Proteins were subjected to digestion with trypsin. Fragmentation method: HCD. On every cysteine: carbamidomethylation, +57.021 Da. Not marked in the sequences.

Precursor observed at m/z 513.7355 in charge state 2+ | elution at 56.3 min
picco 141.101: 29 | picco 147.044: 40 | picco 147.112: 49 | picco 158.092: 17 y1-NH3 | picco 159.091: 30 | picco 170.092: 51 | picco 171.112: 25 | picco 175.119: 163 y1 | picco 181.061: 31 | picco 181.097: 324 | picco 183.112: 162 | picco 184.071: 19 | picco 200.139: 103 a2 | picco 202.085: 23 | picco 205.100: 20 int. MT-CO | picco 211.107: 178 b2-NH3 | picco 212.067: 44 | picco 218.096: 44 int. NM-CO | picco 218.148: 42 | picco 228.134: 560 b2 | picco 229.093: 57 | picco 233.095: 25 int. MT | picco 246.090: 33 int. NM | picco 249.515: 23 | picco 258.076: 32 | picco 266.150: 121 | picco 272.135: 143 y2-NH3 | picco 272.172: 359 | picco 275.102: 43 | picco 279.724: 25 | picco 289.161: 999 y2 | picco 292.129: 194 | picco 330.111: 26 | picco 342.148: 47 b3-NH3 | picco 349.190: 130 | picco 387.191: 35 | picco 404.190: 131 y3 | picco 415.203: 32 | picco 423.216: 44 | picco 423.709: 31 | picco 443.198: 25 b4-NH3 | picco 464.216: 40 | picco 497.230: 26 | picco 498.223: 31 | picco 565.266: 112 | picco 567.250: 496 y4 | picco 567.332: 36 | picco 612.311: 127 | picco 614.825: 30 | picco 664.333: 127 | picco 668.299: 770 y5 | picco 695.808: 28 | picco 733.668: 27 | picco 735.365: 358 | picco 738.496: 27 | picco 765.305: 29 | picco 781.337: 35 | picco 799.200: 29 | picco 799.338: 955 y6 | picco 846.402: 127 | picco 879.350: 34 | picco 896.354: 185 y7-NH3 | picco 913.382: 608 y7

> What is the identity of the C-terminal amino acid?
R, that is, arginine.

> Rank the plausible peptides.
INMTYDNR
Confidence: 99%

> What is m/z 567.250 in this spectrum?
Peak at m/z 567.250, assigned y4: the last 4 residues (YDNR), charge 1+.

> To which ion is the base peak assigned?
m/z: 289.161 | Ion: y2 | Description: the last 2 residues (NR), charge 1+

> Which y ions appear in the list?
y1, y2, y3, y4, y5, y6 and y7.

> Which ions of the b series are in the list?
b2.